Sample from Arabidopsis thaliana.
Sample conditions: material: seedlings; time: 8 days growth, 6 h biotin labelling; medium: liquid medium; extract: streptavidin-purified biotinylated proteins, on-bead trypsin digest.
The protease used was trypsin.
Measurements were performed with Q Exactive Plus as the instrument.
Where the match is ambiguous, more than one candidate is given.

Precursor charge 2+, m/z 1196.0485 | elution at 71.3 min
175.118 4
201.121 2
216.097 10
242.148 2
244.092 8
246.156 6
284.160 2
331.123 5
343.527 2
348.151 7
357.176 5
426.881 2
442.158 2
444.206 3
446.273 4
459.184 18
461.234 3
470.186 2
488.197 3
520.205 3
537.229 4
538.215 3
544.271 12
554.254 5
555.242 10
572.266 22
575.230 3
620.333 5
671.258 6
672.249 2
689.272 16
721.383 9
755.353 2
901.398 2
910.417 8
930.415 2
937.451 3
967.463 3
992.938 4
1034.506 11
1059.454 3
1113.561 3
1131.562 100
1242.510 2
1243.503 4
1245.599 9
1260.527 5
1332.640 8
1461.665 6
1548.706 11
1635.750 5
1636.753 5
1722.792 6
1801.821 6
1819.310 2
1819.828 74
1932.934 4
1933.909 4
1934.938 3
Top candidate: SQDQLPSSSESNPPSETSSSLAR
Confidence: almost certain
Calculated monoisotopic mass: 2390.0834 Da
Precursor mass error: -0.4 ppm
Bonds covered: 18 of 22
Measured neutral mass: 2390.082 Da
Stretches of unproven order: S1-Q2, S15-E16, S20-L21
Labelled peaks:
- 175.12: y1
- 246.16: y2
- 446.27: y4
- 620.33: y6
- 721.38: y7
- 937.45: y9
- 1034.51: y10
- 1131.56: y11
- 1245.60: y12
- 1332.64: y13
- 1461.67: y14
- 1548.71: y15
- 1635.75: y16
- 1722.79: y17
- 1819.83: y18
- 910.42: y18++
- 1932.93: y19
- 216.10: b2
- 331.12: b3
- 459.18: b4
- 572.27: b5
- 930.42: b9
- 1059.45: b10
- 1260.53: b12
- 1113.56: y11-H2O
- 1801.82: y18-H2O
- 901.40: y18-H2O++
- 442.16: b4-NH3
- 554.25: b5-H2O
- 555.24: b5-NH3
- 1242.51: b12-H2O
- 1243.50: b12-NH3
- 544.27: a5
- 201.12: internal SL
- 242.15: internal QL
- 244.09: internal QD
- 357.18: internal DQL
- 488.20: internal PSSSE
- 575.23: internal PSSSES
- 1636.75: y16 iso1